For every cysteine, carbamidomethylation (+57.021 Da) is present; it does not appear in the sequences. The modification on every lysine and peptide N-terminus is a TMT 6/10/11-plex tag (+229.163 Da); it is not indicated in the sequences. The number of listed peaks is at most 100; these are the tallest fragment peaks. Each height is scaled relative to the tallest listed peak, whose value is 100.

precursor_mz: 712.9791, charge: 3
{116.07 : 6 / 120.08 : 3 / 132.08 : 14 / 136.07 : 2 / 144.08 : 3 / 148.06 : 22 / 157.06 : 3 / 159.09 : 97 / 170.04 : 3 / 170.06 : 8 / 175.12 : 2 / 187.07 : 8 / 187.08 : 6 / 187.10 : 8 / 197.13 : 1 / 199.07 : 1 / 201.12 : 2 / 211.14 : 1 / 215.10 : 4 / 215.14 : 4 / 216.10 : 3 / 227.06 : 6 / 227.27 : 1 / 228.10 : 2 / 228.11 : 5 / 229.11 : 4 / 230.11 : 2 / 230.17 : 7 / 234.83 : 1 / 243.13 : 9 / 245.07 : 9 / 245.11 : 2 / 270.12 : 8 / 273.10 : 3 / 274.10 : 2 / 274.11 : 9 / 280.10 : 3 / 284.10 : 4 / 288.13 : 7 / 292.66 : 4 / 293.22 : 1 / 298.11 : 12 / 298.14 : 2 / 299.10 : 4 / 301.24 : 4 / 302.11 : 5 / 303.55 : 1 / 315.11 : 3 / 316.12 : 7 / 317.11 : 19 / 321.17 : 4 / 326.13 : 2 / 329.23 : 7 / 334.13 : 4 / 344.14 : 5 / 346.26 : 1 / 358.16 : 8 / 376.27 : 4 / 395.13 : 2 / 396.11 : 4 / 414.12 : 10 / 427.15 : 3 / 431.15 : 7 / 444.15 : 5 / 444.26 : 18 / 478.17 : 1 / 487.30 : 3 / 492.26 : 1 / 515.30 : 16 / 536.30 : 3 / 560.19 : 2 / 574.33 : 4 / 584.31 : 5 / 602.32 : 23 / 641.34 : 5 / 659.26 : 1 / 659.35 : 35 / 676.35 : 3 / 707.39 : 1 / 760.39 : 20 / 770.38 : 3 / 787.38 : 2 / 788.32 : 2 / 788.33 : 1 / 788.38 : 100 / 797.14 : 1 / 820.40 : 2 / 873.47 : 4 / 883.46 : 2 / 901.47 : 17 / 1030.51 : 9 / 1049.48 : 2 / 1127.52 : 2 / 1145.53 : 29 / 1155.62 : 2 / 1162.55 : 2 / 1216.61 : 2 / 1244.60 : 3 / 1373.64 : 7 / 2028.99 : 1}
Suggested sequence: VDASGELEDVEWEDWE (very strong, 99%)
Modifications: only the fixed ones
Elemental formula: C91[13C]4H134N19[15N]O36
Error: -10.3 ppm
Intensity explained: 73%
Backbone bonds with an ion: 13 of 15
Protein: BSD domain-containing protein 1 (Bsdc1, Q80Y55)
Species: Mus musculus
Observed mass: 2135.915 Da
Order not fixed by the main ion series: W12-D14
Assigned peaks: y1 148.06 | y2 334.13 | b1 329.23 | b2 444.26 | b3 515.30 | b4 602.32 | b5 659.35 | b6 788.38 | b7 901.47 | b8 1030.51 | b9 1145.53 | b10 1244.60 | b11 1373.64 | y2-H2O 316.12 | y3-H2O 431.15 | y4-H2O 560.19 | b4-H2O 584.31 | b5-H2O 641.34 | b6-H2O 770.38 | b7-H2O 883.46 | b9-H2O 1127.52 | a1 301.24 | a3 487.30 | a4 574.33 | a6 760.39 | a7 873.47 | internal DA 187.07 | internal DV-CO 187.10 | internal VE-CO 201.12 | internal DV 215.10 | internal EL-CO 215.14 | internal ED-H2O 227.06 | internal VE 229.11 | internal EL 243.13 | internal ED 245.07 | internal DAS 274.10 | internal DW-CO 274.11 | internal DW 302.11 | internal EDV-H2O 326.13 | internal EDV 344.14 | internal LED 358.16 | immonium W 159.09 | tag ion 230.17

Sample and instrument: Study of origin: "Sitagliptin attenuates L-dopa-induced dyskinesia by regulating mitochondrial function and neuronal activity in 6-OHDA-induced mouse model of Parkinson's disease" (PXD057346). Sample species: Mus musculus. Recorded for this sample: run type: fraction series; material: striatum; mixed conditions: vehicle + L-dopa and sitagliptin + L-dopa; fraction: fraction 11. Digestion enzyme: trypsin. Fragmentation by HCD; spectra measured on Orbitrap Exploris 240.